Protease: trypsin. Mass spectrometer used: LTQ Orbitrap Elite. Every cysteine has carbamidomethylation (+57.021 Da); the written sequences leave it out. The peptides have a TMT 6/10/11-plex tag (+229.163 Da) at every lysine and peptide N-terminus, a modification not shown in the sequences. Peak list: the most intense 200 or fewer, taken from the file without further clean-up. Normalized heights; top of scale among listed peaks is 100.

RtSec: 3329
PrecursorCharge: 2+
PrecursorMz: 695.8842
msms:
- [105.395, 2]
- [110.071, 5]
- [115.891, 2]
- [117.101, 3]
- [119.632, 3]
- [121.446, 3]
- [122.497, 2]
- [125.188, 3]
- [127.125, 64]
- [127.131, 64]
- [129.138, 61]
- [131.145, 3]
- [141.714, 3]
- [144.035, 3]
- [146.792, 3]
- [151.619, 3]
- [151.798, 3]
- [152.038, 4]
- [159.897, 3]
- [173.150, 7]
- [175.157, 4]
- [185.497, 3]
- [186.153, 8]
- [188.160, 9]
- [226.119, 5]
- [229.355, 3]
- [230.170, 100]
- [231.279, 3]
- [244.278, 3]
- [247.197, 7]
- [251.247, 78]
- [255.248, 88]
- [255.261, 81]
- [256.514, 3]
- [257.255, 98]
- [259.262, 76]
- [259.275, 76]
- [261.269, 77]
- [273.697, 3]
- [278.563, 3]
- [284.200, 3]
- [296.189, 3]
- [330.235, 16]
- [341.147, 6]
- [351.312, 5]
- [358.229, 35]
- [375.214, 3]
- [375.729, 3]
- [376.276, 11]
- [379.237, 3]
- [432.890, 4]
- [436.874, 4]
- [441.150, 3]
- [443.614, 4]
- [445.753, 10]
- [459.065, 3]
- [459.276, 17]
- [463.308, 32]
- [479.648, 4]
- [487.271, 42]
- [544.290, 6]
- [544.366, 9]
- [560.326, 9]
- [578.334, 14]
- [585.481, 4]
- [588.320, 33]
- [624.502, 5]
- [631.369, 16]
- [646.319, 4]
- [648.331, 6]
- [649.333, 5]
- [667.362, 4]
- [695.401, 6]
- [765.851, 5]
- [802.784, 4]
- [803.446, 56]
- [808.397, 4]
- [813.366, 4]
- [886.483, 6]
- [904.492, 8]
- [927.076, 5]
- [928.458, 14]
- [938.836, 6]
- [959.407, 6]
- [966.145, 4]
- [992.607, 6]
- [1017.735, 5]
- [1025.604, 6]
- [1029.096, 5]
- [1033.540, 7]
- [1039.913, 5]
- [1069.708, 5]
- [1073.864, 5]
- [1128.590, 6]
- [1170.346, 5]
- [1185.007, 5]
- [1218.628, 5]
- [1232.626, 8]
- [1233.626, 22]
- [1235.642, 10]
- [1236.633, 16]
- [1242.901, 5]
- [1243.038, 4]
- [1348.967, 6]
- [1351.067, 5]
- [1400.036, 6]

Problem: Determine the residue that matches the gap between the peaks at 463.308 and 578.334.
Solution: With a residue mass of 115.027, aspartate (D) matches the gap of 115.026.

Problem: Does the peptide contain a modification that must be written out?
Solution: No, none to report.

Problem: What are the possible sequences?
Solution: QETPQDKS, probable, 95%

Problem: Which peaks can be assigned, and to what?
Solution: 127.125 -> tag reporter | 127.131 -> tag reporter | 129.138 -> tag reporter | 131.145 -> tag reporter | 230.170 -> tag ion | 330.235 -> a1 | 341.147 -> PQD internal | 358.229 -> b1 | 459.276 -> a2 | 463.308 -> y2 | 487.271 -> b2 | 560.326 -> a3 | 578.334 -> y3 | 588.320 -> b3 | 667.362 -> b4-H2O | 803.446 -> y5 | 886.483 -> y6-H2O | 904.492 -> y6 | 928.458 -> b6 | 1033.540 -> y7

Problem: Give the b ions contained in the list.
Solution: b1, b2, b3 and b6.

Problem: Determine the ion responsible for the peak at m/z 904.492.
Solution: m/z 904.492, ion y6, the last 6 residues (TPQDKS), charge 1+.

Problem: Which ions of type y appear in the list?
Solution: y2, y3, y5, y6 and y7.

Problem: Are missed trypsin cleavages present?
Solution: The chain stayed uncut after K7, which makes 1.